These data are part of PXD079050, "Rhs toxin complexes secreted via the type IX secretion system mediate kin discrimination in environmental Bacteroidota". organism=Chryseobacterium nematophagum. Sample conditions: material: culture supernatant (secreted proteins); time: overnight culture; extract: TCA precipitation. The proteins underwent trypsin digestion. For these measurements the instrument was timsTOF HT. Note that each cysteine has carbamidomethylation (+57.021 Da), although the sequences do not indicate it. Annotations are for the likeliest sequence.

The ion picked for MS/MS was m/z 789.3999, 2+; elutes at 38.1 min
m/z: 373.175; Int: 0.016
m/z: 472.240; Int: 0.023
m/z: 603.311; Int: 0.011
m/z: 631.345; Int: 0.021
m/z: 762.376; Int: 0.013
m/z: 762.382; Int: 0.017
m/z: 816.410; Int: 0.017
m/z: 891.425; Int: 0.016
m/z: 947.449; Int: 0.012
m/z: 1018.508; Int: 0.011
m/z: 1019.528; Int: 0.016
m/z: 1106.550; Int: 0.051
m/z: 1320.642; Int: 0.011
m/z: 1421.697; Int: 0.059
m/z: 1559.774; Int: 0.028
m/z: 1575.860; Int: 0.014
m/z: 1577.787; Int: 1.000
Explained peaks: 373.175 b4, 472.240 b5, 603.311 y11^2, 631.345 y6, 762.382 y7, 816.410 b8, 891.425 y8, 947.449 b9, 1019.528 y9, 1106.550 y10, 1320.642 y12, 1421.697 y13, 1577.787 precursor
Best candidate: GVTDVSKEMGGIQEK
Conf.: very high, 99%
Other possibilities: none close
PTMs: none | Elemental formula: C65H112N18O25S | Matched intensity: 95% | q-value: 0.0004 | From protein: PorT family protein (D1632_11095, A0A3M7LBI4) | Neutral mass: 1576.785 Da | Peptide ends: one end was not made by the enzyme | Residues whose order the peaks leave open: G1-V2, G10-K15